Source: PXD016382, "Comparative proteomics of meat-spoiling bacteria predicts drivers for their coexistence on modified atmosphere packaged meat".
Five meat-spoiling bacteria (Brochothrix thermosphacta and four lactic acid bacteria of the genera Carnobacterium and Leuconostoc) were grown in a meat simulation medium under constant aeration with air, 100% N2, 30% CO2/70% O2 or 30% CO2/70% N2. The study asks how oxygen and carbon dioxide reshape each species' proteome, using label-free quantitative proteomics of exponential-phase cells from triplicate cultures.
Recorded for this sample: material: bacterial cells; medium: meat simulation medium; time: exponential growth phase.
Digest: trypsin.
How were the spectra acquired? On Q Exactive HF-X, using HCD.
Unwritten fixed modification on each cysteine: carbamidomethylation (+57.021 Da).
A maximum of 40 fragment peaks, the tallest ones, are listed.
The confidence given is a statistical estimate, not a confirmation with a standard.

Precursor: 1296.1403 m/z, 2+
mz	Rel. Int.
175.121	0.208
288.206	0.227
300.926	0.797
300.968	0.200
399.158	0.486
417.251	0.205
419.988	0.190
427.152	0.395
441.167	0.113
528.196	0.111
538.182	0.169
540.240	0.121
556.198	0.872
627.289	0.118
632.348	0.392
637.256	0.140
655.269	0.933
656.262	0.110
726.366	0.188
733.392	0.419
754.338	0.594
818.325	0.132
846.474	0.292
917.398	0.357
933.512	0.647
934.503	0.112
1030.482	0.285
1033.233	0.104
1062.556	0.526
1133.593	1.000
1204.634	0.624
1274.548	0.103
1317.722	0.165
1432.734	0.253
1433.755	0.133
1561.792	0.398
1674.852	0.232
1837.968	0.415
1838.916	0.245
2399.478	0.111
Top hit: DN(-nh3)DVEVVYLEDLAAESLTSQELR
Confidence in the match: 0.70
Peaks accounted for: y1+ (175.121); y2+ (288.206); y3+ (417.251); y5+ (632.348); y6+ (733.392); y7+ (846.474); y8+ (933.512); y9+ (1062.556); y10+ (1133.593); y11+ (1204.634); y12+ (1317.722); y13+ (1432.734); y14+ (1561.792); y15+ (1674.852); y16+ (1837.968); b4+ (427.152); b5+ (556.198); b6+ (655.269); b7+ (754.338); b8+ (917.398); b9+ (1030.482); b11+ (1274.548); b5-H2O+ (538.182); b6-H2O+ (637.256); a4+ (399.158); internal-N(-nh3)DVE (441.167)